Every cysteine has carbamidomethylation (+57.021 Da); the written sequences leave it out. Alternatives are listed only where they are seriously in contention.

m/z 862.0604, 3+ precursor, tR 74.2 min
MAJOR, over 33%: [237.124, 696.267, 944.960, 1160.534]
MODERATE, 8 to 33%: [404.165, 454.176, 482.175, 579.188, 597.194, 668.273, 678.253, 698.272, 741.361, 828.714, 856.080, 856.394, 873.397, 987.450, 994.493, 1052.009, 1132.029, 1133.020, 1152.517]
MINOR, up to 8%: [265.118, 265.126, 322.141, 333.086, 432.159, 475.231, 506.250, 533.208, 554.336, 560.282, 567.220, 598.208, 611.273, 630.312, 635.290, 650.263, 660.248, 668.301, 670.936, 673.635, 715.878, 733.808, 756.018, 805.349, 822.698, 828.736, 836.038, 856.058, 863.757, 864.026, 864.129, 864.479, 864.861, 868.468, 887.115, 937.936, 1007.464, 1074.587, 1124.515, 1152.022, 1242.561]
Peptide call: TYGCDVPLVLMNSFNTHEETEK
Confidence: almost certain
PTMs: only the fixed ones
Chemical formula: C111H170N28O39S2
Matched intensity: 72%
Cleavages seen: 12 of 21
Fragment assignments: 237.124 is a2 | 265.118 is b2 | 322.141 is b3 | 333.086 is int GCD | 432.159 is int GCDV | 454.176 is a4 | 482.175 is b4 | 506.250 is y4 | 554.336 is int PLVLM | 579.188 is b5-H2O | 597.194 is b5 | 611.273 is y10(2+) | 635.290 is y5 | 668.273 is a6 | 668.301 is y11(2+) | 678.253 is b6-H2O | 696.267 is b6 | 733.808 is y12(2+) | 856.058 is p-H2O(3+) | 856.394 is p-NH3(3+) | 873.397 is y7 | 944.960 is y16(2+) | 987.450 is y8 | 994.493 is y17(2+) | 1052.009 is y18(2+) | 1132.029 is y19(2+) | 1152.022 is y20-NH3(2+) | 1152.517 is y20-NH3(2+) 13C | 1160.534 is y20(2+)

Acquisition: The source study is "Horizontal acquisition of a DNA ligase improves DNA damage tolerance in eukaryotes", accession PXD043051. The biological material was derived from Adineta vaga. Sample details: material: whole animal soluble protein extract. The sample was digested using trypsin. The mass spectrometer used for acquisition was timsTOF Pro.